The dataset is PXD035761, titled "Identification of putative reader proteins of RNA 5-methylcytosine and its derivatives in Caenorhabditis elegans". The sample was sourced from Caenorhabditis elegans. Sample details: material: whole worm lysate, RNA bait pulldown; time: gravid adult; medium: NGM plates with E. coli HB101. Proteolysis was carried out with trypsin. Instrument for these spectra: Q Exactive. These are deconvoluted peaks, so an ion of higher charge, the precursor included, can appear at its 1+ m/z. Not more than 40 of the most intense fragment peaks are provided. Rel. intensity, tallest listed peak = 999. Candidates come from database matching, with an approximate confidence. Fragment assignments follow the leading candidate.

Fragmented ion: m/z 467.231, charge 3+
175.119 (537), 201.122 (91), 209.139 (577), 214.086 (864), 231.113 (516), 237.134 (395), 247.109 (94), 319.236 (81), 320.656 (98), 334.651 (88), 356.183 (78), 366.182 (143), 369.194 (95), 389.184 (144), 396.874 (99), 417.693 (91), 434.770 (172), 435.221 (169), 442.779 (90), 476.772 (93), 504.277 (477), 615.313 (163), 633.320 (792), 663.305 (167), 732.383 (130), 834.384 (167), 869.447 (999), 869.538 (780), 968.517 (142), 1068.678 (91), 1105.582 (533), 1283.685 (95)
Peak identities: 869.447: y7, 633.320: y5, 209.139: HV-CO internal, 175.119: y1, 1105.582: y9, 231.113: b2-CH4SO, 504.277: y4, 237.134: HV internal, 435.221: y7 2+, 615.313: y5-H2O, 968.517: y8, 732.383: y6, 369.194: y9 3+, 201.122: SI internal, 334.651: b5 2+
Likeliest peptide: FM(ox)HVHVESIER [confident]
PTMs: oxidation on M2; Calculated monoisotopic mass: 1398.6714 Da; Intensity explained: 63%; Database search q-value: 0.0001; Organism: Caenorhabditis elegans; Observed mass: 1398.671 Da; Order not fixed by the main ion series: F1-M2, S8-E10